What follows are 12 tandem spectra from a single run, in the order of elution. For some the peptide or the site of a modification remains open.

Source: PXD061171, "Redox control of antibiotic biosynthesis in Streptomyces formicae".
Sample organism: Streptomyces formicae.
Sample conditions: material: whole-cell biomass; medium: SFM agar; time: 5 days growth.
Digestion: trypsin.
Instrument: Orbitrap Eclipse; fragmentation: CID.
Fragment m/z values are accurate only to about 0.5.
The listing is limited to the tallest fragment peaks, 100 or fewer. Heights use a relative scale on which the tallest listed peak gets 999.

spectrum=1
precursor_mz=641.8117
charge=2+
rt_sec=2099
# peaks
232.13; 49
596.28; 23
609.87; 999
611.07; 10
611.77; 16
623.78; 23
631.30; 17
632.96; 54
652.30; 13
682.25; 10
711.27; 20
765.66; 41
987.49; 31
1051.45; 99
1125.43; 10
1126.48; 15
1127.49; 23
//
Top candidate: [TMTpro]-M[Oxidation]AEFHDGR (confidence 90%)
Mods: a TMTpro tag on the N-terminus and oxidation on M1; Elemental formula: C48[13C]7H84N14[15N]2O17S; Calculated monoisotopic mass: 1281.6097 Da; Precursor mass error: -0.6 ppm; Explained intensity: 15%; Protein's organism: Streptomyces formicae
Fragment assignments: y2 at 232.13, p-H2O^2+ at 632.96, b3 at 652.30, b6 at 1051.45

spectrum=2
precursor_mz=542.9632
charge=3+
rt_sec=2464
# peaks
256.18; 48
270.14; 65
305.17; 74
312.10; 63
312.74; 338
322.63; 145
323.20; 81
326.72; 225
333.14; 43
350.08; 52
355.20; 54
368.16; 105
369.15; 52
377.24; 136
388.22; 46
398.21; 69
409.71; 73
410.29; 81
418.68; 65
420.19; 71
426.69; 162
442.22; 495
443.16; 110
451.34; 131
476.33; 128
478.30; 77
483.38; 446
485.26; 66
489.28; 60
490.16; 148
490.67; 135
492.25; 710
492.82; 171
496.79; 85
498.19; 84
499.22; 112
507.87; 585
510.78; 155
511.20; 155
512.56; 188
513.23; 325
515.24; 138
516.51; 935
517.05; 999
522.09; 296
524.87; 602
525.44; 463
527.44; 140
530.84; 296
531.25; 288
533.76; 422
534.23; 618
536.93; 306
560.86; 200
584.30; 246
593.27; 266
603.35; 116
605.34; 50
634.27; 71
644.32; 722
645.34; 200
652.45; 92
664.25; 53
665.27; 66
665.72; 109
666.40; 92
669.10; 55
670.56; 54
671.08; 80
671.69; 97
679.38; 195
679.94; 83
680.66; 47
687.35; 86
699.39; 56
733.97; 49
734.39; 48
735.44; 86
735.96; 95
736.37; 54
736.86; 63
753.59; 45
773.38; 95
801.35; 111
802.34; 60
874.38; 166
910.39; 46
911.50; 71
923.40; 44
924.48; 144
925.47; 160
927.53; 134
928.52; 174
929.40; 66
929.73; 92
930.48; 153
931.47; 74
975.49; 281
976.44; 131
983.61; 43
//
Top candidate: [TMTpro]-HPLTTEPEAATR (confidence 99%)
Mods: a TMTpro tag on the N-terminus; Elemental formula: C64[13C]7H116N18[15N]2O23; Calculated monoisotopic mass: 1625.8698 Da; Precursor mass error: -1.2 ppm; Explained intensity: 27%; Protein's organism: Streptomyces formicae
Fragment assignments: y6^2+ at 322.63, b3^2+ at 326.72, b4^2+ at 377.24, b1 at 442.22, b1 M+1 at 443.16, b6-H2O^2+ at 483.38, b6^2+ at 492.25, p-H2O^3+ at 536.93, y11^2+ at 593.27, b8^2+ at 605.34, y6 at 644.32, y6 M+1 at 645.34, b3 at 652.45, b4-H2O at 735.44, b4 at 753.59, y7 at 773.38, y8 at 874.38, y9 at 975.49, y9 M+1 at 976.44, b6 at 983.61

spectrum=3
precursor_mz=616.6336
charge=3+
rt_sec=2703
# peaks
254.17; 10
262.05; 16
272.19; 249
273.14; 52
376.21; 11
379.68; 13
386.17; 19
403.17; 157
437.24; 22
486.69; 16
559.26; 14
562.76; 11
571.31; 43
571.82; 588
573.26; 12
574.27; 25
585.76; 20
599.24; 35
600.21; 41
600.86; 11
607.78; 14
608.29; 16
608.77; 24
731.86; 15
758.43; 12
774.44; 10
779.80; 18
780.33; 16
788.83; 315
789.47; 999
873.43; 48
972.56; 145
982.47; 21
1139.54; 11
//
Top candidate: [TMTpro]-AVSESTGSDWHDPR (confidence 60%)
Fragment assignments: y2 at 272.19, b12^2+ at 788.83

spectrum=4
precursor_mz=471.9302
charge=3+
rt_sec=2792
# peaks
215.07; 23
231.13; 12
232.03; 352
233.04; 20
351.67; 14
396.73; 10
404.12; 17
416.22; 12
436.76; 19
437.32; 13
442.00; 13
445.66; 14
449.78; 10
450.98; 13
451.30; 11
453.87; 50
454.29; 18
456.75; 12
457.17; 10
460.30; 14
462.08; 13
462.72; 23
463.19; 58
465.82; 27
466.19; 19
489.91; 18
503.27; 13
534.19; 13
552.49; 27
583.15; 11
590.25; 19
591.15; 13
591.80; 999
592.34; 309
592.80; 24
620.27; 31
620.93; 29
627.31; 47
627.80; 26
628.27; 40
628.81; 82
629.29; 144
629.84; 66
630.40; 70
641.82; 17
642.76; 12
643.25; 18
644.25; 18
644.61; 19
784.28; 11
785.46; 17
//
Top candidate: [TMTpro]-RLSYSVGDGR (confidence 99%)
Mods: a TMTpro tag on the N-terminus; Elemental formula: C54[13C]7H101N17[15N]2O19; Calculated monoisotopic mass: 1412.7697 Da; Precursor mass error: -0.6 ppm; Explained intensity: 49%
Fragment assignments: y2-NH3 at 215.07, y2 at 232.03, b8^2+ at 591.80, b9^2+ at 620.27

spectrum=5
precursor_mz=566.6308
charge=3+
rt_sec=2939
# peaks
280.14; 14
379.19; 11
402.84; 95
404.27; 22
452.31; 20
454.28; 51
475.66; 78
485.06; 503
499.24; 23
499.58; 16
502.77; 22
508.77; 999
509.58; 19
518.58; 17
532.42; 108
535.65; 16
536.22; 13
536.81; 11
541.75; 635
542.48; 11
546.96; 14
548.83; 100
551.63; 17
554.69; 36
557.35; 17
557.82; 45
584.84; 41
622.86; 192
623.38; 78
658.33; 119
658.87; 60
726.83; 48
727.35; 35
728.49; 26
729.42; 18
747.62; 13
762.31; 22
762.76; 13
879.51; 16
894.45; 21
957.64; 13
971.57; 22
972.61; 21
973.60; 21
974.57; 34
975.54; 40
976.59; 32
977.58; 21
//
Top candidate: [TMTpro]-ERVDVPEDAHAVG (confidence 90%)
Mods: a TMTpro tag on the N-terminus; Elemental formula: C66[13C]7H117N19[15N]2O25; Calculated monoisotopic mass: 1696.8705 Da; Precursor mass error: +0.0 ppm; Explained intensity: 72%; Protein's organism: Streptomyces formicae
Fragment assignments: b4^2+ at 402.84, b5^2+ at 452.31, y5 at 454.28, b10^3+ at 485.06, b11^3+ at 508.77, b12^3+ at 541.75, y11^2+ at 554.69, b8^2+ at 622.86, b9^2+ at 658.33, b10^2+ at 726.83, b11^2+ at 762.31, y9 at 894.45

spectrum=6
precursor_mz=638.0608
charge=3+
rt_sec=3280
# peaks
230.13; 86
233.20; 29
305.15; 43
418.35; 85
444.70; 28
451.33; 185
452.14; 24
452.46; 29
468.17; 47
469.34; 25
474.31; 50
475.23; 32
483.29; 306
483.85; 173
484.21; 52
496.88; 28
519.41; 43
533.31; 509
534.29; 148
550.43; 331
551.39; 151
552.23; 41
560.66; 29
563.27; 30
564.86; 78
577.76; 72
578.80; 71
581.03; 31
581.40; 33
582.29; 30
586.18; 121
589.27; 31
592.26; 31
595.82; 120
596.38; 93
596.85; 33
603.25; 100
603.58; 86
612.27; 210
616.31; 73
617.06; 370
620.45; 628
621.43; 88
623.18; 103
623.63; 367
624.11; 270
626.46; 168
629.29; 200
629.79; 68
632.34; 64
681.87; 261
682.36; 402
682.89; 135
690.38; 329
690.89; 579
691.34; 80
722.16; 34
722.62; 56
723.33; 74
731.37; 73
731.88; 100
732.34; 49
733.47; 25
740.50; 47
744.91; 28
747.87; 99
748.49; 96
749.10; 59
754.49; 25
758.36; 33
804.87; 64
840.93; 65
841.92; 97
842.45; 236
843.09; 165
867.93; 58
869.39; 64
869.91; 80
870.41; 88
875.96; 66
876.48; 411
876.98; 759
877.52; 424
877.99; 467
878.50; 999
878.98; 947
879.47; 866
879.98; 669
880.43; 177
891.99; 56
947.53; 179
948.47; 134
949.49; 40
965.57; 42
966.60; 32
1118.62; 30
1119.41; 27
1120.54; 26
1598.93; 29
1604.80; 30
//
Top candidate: [TMTpro]-LDK[TMTpro]PQGDVK[TMTpro] (confidence 99%)
Mods: a TMTpro tag on the N-terminus, a TMTpro tag on K3 and a TMTpro tag on K9; Elemental formula: C67[13C]21H149N15[15N]6O24; Calculated monoisotopic mass: 1911.1611 Da; Precursor mass error: -0.3 ppm; Explained intensity: 22%; Protein's organism: Streptomyces formicae
Fragment assignments: b1 at 418.35, y1 at 451.33, y1 M+1 at 452.14, y6^2+ at 474.31, b3^2+ at 483.29, b2 at 533.31, b2 M+1 at 534.29, y2 at 550.43, y2 M+1 at 551.39, b5^2+ at 595.82, b7^2+ at 682.36, y7^2+ at 690.89, b8^2+ at 731.88, y8^2+ at 747.87, y6 at 947.53, y6 M+1 at 948.47, b3 at 965.57, b3 M+1 at 966.60

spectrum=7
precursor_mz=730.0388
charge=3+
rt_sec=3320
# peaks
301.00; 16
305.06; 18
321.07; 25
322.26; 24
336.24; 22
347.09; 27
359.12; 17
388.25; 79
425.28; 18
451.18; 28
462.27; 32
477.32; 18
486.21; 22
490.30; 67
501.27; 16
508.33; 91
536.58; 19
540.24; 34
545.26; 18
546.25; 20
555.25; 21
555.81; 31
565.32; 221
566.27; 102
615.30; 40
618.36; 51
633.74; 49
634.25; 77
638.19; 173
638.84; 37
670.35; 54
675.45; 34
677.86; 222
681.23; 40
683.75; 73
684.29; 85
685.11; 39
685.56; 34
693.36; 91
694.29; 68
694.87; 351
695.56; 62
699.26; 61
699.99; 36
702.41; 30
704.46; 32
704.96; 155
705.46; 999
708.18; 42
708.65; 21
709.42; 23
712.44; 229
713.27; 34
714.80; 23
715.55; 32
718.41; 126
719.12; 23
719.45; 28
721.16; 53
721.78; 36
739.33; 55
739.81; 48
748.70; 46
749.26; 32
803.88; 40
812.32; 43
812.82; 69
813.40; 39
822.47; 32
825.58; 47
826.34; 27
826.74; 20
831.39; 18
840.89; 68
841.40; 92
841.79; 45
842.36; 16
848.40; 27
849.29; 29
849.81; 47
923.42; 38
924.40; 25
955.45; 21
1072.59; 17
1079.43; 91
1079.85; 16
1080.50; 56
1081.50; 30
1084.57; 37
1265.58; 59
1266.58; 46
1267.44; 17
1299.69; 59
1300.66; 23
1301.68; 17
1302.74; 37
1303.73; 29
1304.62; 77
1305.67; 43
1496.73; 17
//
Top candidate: [TMTpro]-TAEGATDEWTEQGK[TMTpro]G (confidence 85%)
Mods: a TMTpro tag on the N-terminus and a TMTpro tag on K14; Elemental formula: C81[13C]14H148N20[15N]4O34; Calculated monoisotopic mass: 2187.0941 Da; Precursor mass error: +0.2 ppm; Explained intensity: 18%; Protein's organism: Streptomyces formicae
Fragment assignments: b2 at 477.32, y2-H2O at 490.30, y2 at 508.33, b8^2+ at 540.24, y7^2+ at 555.25, y3 at 565.32, y3 M+1 at 566.27, b10^2+ at 684.29, y4 at 693.36, b12^2+ at 812.32, y5 at 822.47, b13^2+ at 840.89, y6 at 923.42, y6 M+1 at 924.40, b8 at 1079.43, b9 at 1265.58, b9 M+1 at 1266.58

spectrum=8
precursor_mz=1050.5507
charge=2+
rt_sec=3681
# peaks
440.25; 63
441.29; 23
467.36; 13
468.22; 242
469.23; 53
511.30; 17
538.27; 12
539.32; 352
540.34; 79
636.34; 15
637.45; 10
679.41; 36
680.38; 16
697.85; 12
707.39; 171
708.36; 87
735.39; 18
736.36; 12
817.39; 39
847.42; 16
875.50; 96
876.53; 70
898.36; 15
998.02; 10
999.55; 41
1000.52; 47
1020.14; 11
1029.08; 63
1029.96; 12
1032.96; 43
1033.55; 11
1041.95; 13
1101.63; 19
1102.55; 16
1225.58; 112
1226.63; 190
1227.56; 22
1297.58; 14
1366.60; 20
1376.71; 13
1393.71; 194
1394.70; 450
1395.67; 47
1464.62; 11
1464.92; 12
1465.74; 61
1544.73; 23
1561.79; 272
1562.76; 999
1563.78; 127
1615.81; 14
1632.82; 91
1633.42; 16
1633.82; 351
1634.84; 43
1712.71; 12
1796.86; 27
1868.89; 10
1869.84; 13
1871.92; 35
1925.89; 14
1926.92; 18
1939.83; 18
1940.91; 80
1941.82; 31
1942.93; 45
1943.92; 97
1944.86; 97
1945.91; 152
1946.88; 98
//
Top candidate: [TMTpro]-YAPAPAPETYSTSATLR (confidence 99%)
Mods: a TMTpro tag on the N-terminus; Elemental formula: C88[13C]7H147N21[15N]2O30; Calculated monoisotopic mass: 2099.0860 Da; Precursor mass error: +0.4 ppm; Explained intensity: 37%; Protein's organism: Streptomyces formicae
Fragment assignments: a1 at 440.25, b1 at 468.22, b1 M+1 at 469.23, b2 at 539.32, b2 M+1 at 540.34, a4 at 679.41, b4 at 707.39, b4 M+1 at 708.36, y7 at 735.39, y16^2+ at 817.39, b6 at 875.50, b6 M+1 at 876.53, y9 at 999.55, b8 at 1101.63, b8 M+1 at 1102.55, y11 at 1225.58, y13 at 1393.71, y15-NH3 at 1544.73, y15 at 1561.79, y16 at 1632.82

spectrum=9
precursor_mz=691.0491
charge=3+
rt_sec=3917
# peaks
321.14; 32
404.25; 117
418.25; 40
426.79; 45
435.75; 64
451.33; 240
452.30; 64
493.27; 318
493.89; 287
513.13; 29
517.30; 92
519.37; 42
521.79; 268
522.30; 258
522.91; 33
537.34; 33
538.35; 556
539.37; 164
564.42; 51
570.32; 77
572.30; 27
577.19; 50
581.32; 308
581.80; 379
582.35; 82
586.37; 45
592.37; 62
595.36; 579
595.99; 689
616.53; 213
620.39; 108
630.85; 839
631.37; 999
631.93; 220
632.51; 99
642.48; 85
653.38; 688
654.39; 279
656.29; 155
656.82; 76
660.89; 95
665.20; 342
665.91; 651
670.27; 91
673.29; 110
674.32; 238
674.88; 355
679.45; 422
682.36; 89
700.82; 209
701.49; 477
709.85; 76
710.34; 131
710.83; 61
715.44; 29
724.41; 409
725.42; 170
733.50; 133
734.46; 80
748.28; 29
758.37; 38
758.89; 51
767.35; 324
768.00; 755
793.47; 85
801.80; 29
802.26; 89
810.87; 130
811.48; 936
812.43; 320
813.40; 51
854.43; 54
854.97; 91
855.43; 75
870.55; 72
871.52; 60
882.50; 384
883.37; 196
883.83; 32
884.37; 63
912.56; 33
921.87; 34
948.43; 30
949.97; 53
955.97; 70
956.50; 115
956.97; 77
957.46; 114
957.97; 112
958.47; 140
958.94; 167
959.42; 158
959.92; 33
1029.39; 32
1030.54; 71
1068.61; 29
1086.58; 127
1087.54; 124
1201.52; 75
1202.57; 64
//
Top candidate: [TMTpro]-LTITHDGFASADSK[TMTpro] (confidence 99%)
Mods: a TMTpro tag on the N-terminus and a TMTpro tag on K14; Elemental formula: C79[13C]14H149N19[15N]4O29; Calculated monoisotopic mass: 2070.1243 Da; Precursor mass error: +0.6 ppm; Explained intensity: 45%; Protein's organism: Streptomyces formicae
Fragment assignments: b1 at 418.25, b5^2+ at 435.75, y1 at 451.33, y1 M+1 at 452.30, b6^2+ at 493.27, b2 at 519.37, b7^2+ at 521.79, y2 at 538.35, y2 M+1 at 539.37, b8^2+ at 595.36, b9^2+ at 630.85, y3 at 653.38, y3 M+1 at 654.39, y10-H2O^2+ at 660.89, y10^2+ at 670.27, b10^2+ at 674.32, b11^2+ at 710.34, b4-H2O at 715.44, y4 at 724.41, y4 M+1 at 725.42, b4 at 733.50, b4 M+1 at 734.46, b12^2+ at 767.35, y5-H2O at 793.47, b13^2+ at 810.87, y5 at 811.48, y5 M+1 at 812.43, b5 at 870.55, y6 at 882.50, y6 M+1 at 883.37, y8-H2O at 1068.61, y8 at 1086.58, y9 at 1201.52, y9 M+1 at 1202.57

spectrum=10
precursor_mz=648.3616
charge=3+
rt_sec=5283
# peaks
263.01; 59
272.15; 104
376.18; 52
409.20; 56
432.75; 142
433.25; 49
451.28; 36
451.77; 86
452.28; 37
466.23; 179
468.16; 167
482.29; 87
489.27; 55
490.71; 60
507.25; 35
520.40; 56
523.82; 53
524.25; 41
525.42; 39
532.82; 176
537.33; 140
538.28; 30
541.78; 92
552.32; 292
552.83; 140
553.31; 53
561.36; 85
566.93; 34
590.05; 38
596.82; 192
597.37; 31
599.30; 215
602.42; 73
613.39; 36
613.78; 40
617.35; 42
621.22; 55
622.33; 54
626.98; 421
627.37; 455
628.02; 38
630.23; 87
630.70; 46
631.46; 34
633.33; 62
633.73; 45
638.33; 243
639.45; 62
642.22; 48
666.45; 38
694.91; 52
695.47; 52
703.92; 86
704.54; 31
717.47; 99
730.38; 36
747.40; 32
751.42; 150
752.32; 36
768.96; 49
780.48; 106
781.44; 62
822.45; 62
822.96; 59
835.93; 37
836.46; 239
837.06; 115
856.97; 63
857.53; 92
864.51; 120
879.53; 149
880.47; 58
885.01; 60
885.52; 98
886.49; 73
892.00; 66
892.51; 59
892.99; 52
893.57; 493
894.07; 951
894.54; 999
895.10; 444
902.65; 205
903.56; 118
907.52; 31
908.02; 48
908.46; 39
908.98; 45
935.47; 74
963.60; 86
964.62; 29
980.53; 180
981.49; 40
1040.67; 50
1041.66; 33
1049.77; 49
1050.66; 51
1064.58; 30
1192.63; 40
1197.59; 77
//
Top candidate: [TMTpro]-ALLDM[Oxidation]VTGALTAGHPR (confidence 99%)
Mods: a TMTpro tag on the N-terminus and oxidation on M5; Elemental formula: C78[13C]7H144N22[15N]2O25S; Calculated monoisotopic mass: 1942.0631 Da; Precursor mass error: -0.1 ppm; Explained intensity: 30%; Protein's organism: Streptomyces formicae
Fragment assignments: y2 at 272.15, y3 at 409.20, b5^2+ at 432.75, y4 at 466.23, b2 at 489.27, b7^2+ at 532.82, y5 at 537.33, y5 M+1 at 538.28, b8-H2O^2+ at 552.32, b8^2+ at 561.36, b9^2+ at 596.82, b3 at 602.42, y12^2+ at 613.78, y6 at 638.33, y6 M+1 at 639.45, b11^2+ at 703.92, b4 at 717.47, y7 at 751.42, y7 M+1 at 752.32, y8 at 822.45, b14^2+ or a5 at 836.46, b5 at 864.51, y9 at 879.53, y9 M+1 at 880.47, b15^2+ at 885.01, b6 at 963.60, b6 M+1 at 964.62, y10 at 980.53, y10 M+1 at 981.49, b7 at 1064.58, b9 at 1192.63

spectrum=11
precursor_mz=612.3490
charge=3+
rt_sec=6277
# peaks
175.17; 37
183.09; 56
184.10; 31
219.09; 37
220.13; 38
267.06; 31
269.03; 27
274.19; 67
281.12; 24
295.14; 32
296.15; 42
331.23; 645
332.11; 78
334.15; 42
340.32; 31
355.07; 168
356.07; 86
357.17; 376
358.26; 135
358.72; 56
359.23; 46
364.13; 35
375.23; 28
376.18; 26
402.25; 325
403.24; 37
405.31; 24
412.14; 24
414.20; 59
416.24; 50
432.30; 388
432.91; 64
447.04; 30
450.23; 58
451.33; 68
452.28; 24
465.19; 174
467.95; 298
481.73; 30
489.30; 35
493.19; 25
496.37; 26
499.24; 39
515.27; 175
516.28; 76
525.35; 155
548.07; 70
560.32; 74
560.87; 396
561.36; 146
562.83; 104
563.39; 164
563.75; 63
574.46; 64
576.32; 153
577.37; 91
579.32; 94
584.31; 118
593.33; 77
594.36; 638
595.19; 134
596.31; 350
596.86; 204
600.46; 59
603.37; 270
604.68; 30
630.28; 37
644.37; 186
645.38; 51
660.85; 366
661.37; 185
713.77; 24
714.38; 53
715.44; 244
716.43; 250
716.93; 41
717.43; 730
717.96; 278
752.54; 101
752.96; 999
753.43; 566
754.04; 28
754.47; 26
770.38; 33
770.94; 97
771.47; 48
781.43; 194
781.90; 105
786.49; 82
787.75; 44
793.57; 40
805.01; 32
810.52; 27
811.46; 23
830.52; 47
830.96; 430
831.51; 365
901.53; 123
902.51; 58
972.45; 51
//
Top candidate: [TMTpro]-GAAVLFADAAELAGVR (confidence 99%)
Mods: a TMTpro tag on the N-terminus; Elemental formula: C76[13C]7H136N20[15N]2O24; Calculated monoisotopic mass: 1834.0273 Da; Precursor mass error: -1.2 ppm; Explained intensity: 49%; Protein's organism: Streptomyces formicae
Fragment assignments: y1 at 175.17, y2 at 274.19, y3 at 331.23, y4 at 402.25, y4 M+1 at 403.24, a2 at 405.31, b6^2+ at 432.30, y9^2+ at 451.33, b7^2+ at 467.95, y5 at 515.27, b8^2+ at 525.35, y11^2+ at 560.32, b10^2+ at 596.31, b4 at 603.37, y6 at 644.37, y6 M+1 at 645.38, b11^2+ at 660.85, y7 at 715.44, b5 at 716.43, b12^2+ at 717.43, b13^2+ at 752.96, b14^2+ at 781.43, y8 at 786.49, b15^2+ at 830.96, y9 at 901.53, y9 M+1 at 902.51, y10 at 972.45

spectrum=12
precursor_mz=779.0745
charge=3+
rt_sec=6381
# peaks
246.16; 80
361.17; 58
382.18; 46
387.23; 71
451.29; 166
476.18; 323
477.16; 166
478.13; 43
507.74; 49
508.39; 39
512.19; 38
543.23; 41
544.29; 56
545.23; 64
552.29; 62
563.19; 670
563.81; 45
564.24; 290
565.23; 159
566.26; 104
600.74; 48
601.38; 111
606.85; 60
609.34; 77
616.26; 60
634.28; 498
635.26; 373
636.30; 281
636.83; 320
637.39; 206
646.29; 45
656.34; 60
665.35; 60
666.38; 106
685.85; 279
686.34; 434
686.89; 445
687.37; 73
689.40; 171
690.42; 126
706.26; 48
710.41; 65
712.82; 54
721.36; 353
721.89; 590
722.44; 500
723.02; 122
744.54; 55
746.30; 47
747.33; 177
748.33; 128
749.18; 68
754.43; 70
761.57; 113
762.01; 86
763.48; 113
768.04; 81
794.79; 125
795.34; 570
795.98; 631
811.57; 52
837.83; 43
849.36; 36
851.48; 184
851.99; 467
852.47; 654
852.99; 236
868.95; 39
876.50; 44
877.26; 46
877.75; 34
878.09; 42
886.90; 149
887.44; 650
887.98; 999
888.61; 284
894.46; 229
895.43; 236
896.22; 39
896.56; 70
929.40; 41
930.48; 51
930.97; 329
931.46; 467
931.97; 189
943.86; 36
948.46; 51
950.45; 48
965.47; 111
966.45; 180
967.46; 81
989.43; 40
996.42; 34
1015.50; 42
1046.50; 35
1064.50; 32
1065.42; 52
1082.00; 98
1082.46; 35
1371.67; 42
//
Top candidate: [TMTpro]-VGEVPDIADAVAFLASDDAR (confidence 90%)
Mods: a TMTpro tag on the N-terminus; Elemental formula: C96[13C]7H164N24[15N]2O35; Calculated monoisotopic mass: 2334.2028 Da; Precursor mass error: -0.5 ppm; Explained intensity: 35%; Protein's organism: Streptomyces formicae
Fragment assignments: y2 at 246.16, y3 at 361.17, b6^2+ at 451.29, y4 at 476.18, y5-H2O at 545.23, y5 at 563.19, y6-H2O at 616.26, y6 at 634.28, b10^2+ at 636.83, b11^2+ at 686.34, b4 at 689.40, b12^2+ at 721.89, y7 at 747.33, b13^2+ at 795.34, b14^2+ at 851.48, y8-H2O at 876.50, b15^2+ at 887.44, y8 at 894.46, b16^2+ at 930.97, y9-NH3 at 948.46, y9 at 965.47, y19^2+ at 966.45, y10 at 1064.50